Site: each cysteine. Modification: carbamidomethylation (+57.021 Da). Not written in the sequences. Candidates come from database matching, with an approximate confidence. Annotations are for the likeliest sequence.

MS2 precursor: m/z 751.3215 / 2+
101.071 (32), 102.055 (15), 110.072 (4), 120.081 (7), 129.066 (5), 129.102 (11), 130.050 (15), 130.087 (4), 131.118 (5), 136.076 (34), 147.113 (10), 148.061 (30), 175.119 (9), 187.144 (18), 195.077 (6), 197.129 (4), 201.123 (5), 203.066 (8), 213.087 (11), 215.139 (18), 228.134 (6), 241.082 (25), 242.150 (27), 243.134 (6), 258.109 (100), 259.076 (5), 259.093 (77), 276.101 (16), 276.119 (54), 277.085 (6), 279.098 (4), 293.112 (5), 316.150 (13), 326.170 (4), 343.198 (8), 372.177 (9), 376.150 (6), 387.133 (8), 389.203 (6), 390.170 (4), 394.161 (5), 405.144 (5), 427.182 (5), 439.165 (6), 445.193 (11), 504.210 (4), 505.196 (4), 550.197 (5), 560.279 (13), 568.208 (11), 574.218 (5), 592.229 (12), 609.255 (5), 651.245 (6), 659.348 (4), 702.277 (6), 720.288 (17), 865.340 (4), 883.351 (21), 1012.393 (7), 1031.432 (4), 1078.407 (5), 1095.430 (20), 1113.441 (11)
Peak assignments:
mz,ion
148.061,y1 +E
276.119,y2 +Q
389.203,y3 +L
203.066,b2 +SD
316.150,b3 +L
445.193,b4 +E
592.229,b5 +M(+15.99)
720.288,b6 +Q
883.351,b7 +Y
1012.393,b8 +E
1113.441,b9 +T
130.050,y1-H2O
258.109,y2-H2O
259.093,y2-NH3
372.177,y3-NH3
427.182,b4-H2O
574.218,b5-H2O
702.277,b6-H2O
865.340,b7-H2O
1095.430,b9-H2O
187.144,int(TL-CO)
197.129,int(TL-H2O)
215.139,int(TL)
242.150,int(LQ)
243.134,int(LE)
259.076,int(EM(+15.99)-H2O)
276.101,int(M(+15.99)Q)
277.085,int(EM(+15.99))
293.112,int(YE)
343.198,int(TLQ)
376.150,int(YET-H2O)
387.133,int(EM(+15.99)Q-H2O)
390.170,int(LEM(+15.99))
394.161,int(YET)
405.144,int(EM(+15.99)Q)
439.165,int(M(+15.99)QY)
505.196,int(DLEM(+15.99))
568.208,int(EM(+15.99)QY)
101.071,imm(Q)
102.055,imm(E)
136.076,imm(Y)
Best match: SDLEM(+15.99)QYETLQE
Conf.: 99%
Chemical formula: C62H96N14O27S
Calculated mass: 1500.6290 Da
Mass error: -0.4 ppm
Share of listed intensity explained: 81%
Cleavages seen: 10 of 11
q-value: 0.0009
Protein: Keratin, type I cytoskeletal 9 (KRT9, P35527)
Position in protein: 272-283
Stretches of unproven order: S1-D2

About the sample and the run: Material from Nicotiana benthamiana was analysed. Sample details: material: leaf; extract: streptavidin-enriched biotinylated proteins; treatment: biotin labelling; method: Q Exactive HF, top7; pooled peak list. Digestion of the proteins employed trypsin. Fragment peaks have been charge-reduced to 1+ wherever their charge could be determined.